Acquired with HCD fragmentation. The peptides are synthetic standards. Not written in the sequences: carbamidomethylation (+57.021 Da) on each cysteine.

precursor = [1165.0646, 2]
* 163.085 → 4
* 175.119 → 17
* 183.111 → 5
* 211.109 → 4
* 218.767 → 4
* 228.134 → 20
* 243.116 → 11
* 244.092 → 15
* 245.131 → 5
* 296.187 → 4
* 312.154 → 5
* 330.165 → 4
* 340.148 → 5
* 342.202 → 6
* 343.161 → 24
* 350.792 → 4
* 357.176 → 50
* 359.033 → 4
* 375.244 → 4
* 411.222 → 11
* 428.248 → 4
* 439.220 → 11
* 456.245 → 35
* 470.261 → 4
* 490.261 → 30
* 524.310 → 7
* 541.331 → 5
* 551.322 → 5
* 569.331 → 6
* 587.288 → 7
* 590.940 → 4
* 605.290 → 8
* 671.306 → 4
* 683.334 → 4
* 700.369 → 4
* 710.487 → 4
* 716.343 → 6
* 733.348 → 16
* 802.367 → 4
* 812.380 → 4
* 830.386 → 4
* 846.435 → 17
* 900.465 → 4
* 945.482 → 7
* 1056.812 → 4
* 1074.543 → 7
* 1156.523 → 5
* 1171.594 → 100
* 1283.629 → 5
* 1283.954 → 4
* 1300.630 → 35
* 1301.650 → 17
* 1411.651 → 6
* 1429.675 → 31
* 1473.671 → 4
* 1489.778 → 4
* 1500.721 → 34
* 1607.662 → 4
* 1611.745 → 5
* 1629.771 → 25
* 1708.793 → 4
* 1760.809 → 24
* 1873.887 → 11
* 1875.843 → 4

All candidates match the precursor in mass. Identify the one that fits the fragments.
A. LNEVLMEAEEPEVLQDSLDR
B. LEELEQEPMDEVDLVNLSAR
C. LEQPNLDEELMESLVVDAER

Option A. The b and y ion matches total 18 for A, 1 for B and 1 for C.

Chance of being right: 0.99
Ion assignments: y10+ 1171.594, b3+ 357.176, b4+ 456.245, y11+ 1300.630, y13+ 1500.721, y12+ 1429.675, y4+ 490.261, y14+ 1629.771, y15+ 1760.809, NEV internal 343.161, b2+ 228.134, y1+ 175.119, y7+ 846.435, y6+ 733.348, NE internal 244.092, b4-NH3+ 439.220, y16+ 1873.887, y5+ 605.290, y9+ 1074.543, y12-H2O+ 1411.651, b5+ 569.331, EVL internal 342.202, y14-H2O+ 1611.745, b5-H2O+ 551.322, a5+ 541.331, y11-NH3+ 1283.629, LM internal 245.131, b3-NH3+ 340.148, b6-NH3+ 683.334, b7-NH3+ 812.380, a4+ 428.248, b6+ 700.369, EVLQ internal 470.261, b2-NH3+ 211.109